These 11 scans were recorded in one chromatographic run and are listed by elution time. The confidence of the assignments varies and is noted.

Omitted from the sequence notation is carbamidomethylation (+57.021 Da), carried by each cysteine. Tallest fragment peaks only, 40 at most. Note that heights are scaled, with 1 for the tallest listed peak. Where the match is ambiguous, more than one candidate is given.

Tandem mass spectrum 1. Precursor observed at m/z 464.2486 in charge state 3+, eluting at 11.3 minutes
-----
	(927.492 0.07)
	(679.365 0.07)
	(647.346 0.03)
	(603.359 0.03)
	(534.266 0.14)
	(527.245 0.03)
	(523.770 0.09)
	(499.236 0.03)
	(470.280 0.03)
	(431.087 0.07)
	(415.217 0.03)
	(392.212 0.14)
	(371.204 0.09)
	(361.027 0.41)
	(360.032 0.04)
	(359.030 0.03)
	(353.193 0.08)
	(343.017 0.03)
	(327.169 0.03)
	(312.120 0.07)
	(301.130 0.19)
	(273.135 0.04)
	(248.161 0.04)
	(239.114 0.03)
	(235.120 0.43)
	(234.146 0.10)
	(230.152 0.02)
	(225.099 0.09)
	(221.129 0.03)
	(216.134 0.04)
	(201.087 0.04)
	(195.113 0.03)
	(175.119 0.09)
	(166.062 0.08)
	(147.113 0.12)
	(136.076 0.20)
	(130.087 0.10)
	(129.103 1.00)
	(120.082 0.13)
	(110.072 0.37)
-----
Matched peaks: 147.113 (y1 +K) | 248.161 (y2 +T) | 392.212 (y4 +SG) | 679.365 (y7 +SSI) | 927.492 (y9 +TF) | 230.152 (b2 +TK) | 129.103 (y1-18) | 130.087 (y1-17) | 523.770 (y10-18^2+) | 110.072 (H immonium) | 120.082 (F immonium)
Best match: TKPHTFSSISGTK (confidence 90%)
Precursor error: -0.9 ppm; Intensity explained: 46%

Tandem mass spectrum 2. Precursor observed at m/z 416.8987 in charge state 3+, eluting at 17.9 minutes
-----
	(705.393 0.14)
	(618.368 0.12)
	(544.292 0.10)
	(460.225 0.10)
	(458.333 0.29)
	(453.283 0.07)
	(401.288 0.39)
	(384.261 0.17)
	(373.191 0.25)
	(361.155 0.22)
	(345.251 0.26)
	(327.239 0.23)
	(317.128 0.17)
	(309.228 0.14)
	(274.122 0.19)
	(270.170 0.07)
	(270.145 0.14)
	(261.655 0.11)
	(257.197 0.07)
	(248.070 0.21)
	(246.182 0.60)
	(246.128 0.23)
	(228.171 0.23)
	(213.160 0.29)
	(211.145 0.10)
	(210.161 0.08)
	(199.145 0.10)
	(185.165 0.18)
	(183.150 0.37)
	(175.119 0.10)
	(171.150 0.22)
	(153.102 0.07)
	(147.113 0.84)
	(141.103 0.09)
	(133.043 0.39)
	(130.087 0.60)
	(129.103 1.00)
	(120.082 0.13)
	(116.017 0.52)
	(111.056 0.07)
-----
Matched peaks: 147.113 (y1 +K) | 246.182 (y2 +V) | 345.251 (y3 +V) | 458.333 (y4 +L) | 618.368 (y5 +C) | 705.393 (y6 +S) | 228.171 (b2 +KV) | 327.239 (b3 +V) | 384.261 (b4 +G) | 544.292 (b5 +C) | 129.103 (y1-18) | 130.087 (y1-17) | 210.161 (b2-18) | 211.145 (b2-17) | 309.228 (b3-18) | 171.150 (internal VV-28) | 185.165 (internal LV-28) | 199.145 (internal VV) | 213.160 (internal LV) | 246.128 (internal CL-28) | 248.070 (internal CS) | 274.122 (internal CL) | 317.128 (internal VGC) | 361.155 (internal SCL) | 373.191 (internal CLV) | 460.225 (internal SCLV) | 133.043 (C(cam) immonium)
Best match: KVVGCSCLVVK (confidence 99%)
Precursor error: +1.0 ppm; Intensity explained: 77%

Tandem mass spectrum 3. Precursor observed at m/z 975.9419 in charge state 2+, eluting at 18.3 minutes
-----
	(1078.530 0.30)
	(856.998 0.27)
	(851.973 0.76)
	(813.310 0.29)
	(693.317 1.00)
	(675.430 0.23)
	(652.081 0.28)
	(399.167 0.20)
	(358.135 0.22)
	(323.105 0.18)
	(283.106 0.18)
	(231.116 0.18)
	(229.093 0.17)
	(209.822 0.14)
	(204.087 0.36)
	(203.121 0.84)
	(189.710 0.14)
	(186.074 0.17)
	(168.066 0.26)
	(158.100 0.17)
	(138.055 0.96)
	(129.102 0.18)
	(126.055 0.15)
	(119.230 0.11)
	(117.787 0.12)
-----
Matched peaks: 693.317 (y8) | 1078.530 (y12) | 231.116 (b2 +MV) | 129.102 (y1-18) | 399.167 (b4-18) | 203.121 (a2) | 358.135 (internal ENN)
Best match: MVGENNEVTANVGGGSSSNK (confidence 60%)

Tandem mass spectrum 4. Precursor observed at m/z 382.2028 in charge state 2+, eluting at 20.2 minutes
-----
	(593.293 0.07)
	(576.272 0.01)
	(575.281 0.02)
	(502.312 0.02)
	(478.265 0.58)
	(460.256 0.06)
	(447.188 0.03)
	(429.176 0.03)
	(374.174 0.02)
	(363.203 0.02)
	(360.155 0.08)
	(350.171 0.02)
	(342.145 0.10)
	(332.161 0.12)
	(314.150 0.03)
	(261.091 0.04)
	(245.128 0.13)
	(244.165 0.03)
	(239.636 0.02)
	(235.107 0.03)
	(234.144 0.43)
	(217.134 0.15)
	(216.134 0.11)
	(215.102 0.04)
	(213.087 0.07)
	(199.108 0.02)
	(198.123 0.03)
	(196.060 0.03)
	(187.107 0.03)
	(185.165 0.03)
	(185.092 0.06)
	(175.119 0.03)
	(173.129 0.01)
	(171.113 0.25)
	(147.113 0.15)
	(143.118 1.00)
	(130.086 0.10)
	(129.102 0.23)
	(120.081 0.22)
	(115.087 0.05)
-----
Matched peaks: 147.113 (y1 +K) | 234.144 (y2 +S) | 478.265 (y4 +PF) | 239.636 (y4^2+) | 593.293 (y5 +D) | 171.113 (b2 +AV) | 129.102 (y1-18) | 130.086 (y1-17) | 216.134 (y2-18) | 363.203 (y3-18) | 460.256 (y4-18) | 575.281 (y5-18) | 576.272 (y5-17) | 143.118 (a2) | 185.092 (internal DP-28) | 187.107 (internal VD-28) | 213.087 (internal DP) | 215.102 (internal VD) | 217.134 (internal PF-28) | 235.107 (internal FS) | 245.128 (internal PF) | 314.150 (internal PFS-18) | 332.161 (internal PFS) | 360.155 (internal DPF) | 447.188 (internal DPFS) | 120.081 (F immonium)
Best match: AVDPFSK (confidence 55%)

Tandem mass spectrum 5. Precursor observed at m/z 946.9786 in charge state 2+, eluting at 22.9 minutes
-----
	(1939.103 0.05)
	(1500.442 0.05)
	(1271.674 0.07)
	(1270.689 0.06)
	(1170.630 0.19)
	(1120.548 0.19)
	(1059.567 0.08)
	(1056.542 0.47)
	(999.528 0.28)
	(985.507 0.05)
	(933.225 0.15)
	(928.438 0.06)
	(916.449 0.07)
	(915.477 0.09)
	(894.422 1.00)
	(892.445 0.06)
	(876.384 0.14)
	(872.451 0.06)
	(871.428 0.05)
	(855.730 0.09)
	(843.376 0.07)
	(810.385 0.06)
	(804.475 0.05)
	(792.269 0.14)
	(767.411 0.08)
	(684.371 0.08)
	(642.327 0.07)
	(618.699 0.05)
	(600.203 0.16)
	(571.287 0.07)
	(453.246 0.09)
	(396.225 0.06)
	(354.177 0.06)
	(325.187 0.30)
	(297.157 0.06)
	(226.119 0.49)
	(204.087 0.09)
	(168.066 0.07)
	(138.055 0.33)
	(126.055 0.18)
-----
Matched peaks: nothing assigned
Best match: not identified

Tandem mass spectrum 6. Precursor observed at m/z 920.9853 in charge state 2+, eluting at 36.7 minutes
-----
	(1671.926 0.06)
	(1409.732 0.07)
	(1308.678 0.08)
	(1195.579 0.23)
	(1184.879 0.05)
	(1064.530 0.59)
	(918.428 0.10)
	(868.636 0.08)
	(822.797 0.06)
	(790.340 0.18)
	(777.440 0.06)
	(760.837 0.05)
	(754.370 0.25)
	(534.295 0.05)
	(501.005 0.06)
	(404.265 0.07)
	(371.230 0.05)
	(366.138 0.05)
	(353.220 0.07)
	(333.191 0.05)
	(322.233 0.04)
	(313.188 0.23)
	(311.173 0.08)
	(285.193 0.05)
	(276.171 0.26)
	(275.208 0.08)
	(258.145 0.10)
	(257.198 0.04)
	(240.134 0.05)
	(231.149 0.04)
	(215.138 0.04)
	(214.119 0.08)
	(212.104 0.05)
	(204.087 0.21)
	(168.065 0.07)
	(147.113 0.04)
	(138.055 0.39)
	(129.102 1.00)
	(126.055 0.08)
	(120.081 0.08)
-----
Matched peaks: 147.113 (y1 +K) | 275.208 (y2 +K) | 534.295 (y5 +GSD) | 754.370 (y7 +GY) | 1064.530 (y10 +PNV) | 1195.579 (y11 +M) | 1308.678 (y12 +L) | 1409.732 (y13 +T) | 276.171 (b2 +FK) | 333.191 (b3 +G) | 777.440 (b7) | 129.102 (y1-18) | 257.198 (y2-18) | 240.134 (internal GVT-18) | 258.145 (internal GVT) | 285.193 (internal KGV) | 311.173 (internal PNV) | 371.230 (internal GVTL) | 120.081 (F immonium)
Best match: FKGVTLMPNVGYGSDKK (confidence 99%)
Precursor error: +0.4 ppm; Intensity explained: 61%

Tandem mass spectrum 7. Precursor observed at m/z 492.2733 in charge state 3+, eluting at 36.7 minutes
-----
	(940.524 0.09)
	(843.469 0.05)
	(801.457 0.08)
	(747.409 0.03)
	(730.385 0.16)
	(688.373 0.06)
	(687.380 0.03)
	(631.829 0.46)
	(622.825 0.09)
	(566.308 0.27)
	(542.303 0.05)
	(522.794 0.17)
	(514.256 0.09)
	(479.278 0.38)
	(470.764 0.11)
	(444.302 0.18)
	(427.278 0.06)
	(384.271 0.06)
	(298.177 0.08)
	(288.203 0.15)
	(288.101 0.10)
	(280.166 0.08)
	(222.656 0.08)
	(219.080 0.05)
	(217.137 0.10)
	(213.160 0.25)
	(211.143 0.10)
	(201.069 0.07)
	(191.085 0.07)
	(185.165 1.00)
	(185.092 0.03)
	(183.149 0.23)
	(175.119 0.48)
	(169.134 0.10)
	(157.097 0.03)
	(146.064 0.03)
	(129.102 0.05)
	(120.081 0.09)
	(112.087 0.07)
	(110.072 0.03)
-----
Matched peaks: nothing assigned
Best match: unassigned

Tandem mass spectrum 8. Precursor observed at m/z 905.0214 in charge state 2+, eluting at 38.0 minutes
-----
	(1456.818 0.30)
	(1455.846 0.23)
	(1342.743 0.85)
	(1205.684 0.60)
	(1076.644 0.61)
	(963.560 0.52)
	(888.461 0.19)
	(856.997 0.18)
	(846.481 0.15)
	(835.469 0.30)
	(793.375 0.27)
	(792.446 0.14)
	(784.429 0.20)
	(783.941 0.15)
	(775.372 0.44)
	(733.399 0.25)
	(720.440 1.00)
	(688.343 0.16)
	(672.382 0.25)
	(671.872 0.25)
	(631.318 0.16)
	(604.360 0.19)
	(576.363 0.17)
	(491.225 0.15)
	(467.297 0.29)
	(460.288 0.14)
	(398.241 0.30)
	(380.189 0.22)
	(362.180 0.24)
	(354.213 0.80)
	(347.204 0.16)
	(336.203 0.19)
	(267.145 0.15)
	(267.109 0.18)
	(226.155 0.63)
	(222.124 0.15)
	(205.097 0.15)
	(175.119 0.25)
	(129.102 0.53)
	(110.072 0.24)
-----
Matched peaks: 175.119 (y1 +R) | 347.204 (y3 +TA) | 460.288 (y4 +L) | 720.440 (y6 +FL) | 835.469 (y7 +D) | 963.560 (y8 +K) | 1076.644 (y9 +I) | 1205.684 (y10 +E) | 1342.743 (y11 +H) | 671.872 (y11^2+) | 1455.846 (y12 +I) | 792.446 (y13^2+ +Q) | 226.155 (b2 +PK) | 354.213 (b3 +Q) | 467.297 (b4 +I) | 604.360 (b5 +H) | 733.399 (b6 +E) | 846.481 (b7 +I) | 783.941 (y13-17^2+) | 336.203 (b3-18) | 576.363 (a5) | 267.109 (internal HE) | 110.072 (H immonium)
Best match: PKQIHEIKDFLLTAR (confidence 99%)
Precursor error: -1.4 ppm; Intensity explained: 67%

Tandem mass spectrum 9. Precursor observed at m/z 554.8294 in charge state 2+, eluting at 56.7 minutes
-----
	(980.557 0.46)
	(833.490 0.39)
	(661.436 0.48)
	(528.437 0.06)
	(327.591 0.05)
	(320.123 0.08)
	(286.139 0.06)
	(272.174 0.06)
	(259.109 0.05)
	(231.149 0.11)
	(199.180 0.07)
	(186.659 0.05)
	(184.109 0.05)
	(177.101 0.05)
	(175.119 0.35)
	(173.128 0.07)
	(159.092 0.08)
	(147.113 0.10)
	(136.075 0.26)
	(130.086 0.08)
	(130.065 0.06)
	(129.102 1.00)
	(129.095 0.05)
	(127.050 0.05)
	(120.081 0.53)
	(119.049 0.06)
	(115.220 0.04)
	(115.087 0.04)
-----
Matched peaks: 175.119 (y1 +R) | 661.436 (y5) | 833.490 (y7 +GD) | 980.557 (y8 +F) | 286.139 (internal GDL) | 320.123 (internal FGD) | 120.081 (F immonium)
Best match: KFGDLFLLR (confidence 90%)
Precursor error: +0.2 ppm; Intensity explained: 49%

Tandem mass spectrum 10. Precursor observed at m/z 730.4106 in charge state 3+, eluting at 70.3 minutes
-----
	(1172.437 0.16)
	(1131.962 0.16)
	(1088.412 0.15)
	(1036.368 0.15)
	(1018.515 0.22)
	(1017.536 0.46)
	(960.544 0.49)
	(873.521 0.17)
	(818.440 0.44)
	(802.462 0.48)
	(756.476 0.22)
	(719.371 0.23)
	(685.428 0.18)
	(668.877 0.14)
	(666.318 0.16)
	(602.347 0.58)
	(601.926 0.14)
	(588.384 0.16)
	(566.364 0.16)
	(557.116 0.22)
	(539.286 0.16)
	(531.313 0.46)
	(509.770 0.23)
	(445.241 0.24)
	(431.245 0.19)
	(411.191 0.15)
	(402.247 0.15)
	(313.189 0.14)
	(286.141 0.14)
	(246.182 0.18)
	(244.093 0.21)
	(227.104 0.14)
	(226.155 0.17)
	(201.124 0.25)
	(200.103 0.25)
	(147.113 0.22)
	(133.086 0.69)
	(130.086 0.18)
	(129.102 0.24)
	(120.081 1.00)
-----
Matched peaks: 147.113 (y1 +K) | 246.182 (y2 +V) | 531.313 (y5 +GDI) | 602.347 (y6 +A) | 802.462 (y8 +SI) | 960.544 (y10 +SA) | 719.371 (b6) | 818.440 (b7 +V) | 445.241 (b8^2+ +A) | 1017.536 (b9 +Q) | 129.102 (y1-18) | 130.086 (y1-17) | 200.103 (internal AQ) | 201.124 (internal SI) | 244.093 (internal AGD) | 286.141 (internal GDI) | 313.189 (internal AQI) | 120.081 (F immonium)
Best match: FTNKDIVAQIVSASIAGDIVK (confidence 99%)
Precursor error: -0.2 ppm; Intensity explained: 59%

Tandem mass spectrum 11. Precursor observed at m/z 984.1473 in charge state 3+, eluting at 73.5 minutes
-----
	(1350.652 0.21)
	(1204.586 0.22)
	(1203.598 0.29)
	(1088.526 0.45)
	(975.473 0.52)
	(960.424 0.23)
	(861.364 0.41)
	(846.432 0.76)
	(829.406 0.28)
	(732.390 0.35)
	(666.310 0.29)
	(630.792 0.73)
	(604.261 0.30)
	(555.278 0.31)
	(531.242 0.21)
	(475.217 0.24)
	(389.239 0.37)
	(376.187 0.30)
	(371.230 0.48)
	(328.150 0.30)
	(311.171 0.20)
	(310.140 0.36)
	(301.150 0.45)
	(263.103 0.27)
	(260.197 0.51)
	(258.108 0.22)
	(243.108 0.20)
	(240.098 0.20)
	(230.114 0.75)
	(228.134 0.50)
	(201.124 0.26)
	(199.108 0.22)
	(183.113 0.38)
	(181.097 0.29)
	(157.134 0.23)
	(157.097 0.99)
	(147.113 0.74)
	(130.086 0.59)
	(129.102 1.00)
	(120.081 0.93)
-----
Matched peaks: 147.113 (y1 +K) | 260.197 (y2 +L) | 389.239 (y3 +E) | 732.390 (y6 +TNQ) | 846.432 (y7 +N) | 975.473 (y8 +E) | 1350.652 (y11 +FDL) | 157.097 (b2 +GV) | 228.134 (b3 +A) | 555.278 (b6 +PTE) | 960.424 (b9 +FEE) | 130.086 (y1-17) | 371.230 (y3-18) | 829.406 (y7-17) | 129.102 (a2) | 181.097 (internal PT-18) | 183.113 (internal VT-18) | 199.108 (internal PT) | 201.124 (internal VT) | 230.114 (internal TQ) | 240.098 (internal EQ-18) | 243.108 (internal NQ) | 258.108 (internal EQ) | 263.103 (internal FD) | 301.150 (internal TQA) | 310.140 (internal PTE-18) | 328.150 (internal PTE) | 376.187 (internal LFD) | 475.217 (internal PTEF) | 604.261 (internal PTEFE) | 120.081 (F immonium)
Best match: GVAPTEFEEQVTQALFDLENTNQELK (confidence 90%)
Precursor error: -1.5 ppm; Intensity explained: 82%

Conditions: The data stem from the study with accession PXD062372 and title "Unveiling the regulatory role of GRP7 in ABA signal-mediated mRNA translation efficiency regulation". The sample is from Arabidopsis thaliana. The study examines how abscisic acid signalling regulates mRNA translation efficiency in Arabidopsis through the RNA-binding proteins GRP7 and GRP8. In this proteomics part, FLAG-tagged ribosomal protein eL18 was immunoprecipitated from transgenic seedlings to identify ribosome-associated proteins, with wild-type Col-0 seedlings as the negative control. The sample: material: seedlings, 3 days old; strain: Col-0; genotype: pACTIN2::FLAG-eL18y transgenic; extract: anti-FLAG immunoprecipitate; method: in-gel digest, nanoLC-MS/MS Q Exactive. The protease used was trypsin. Fragmentation mode: HCD.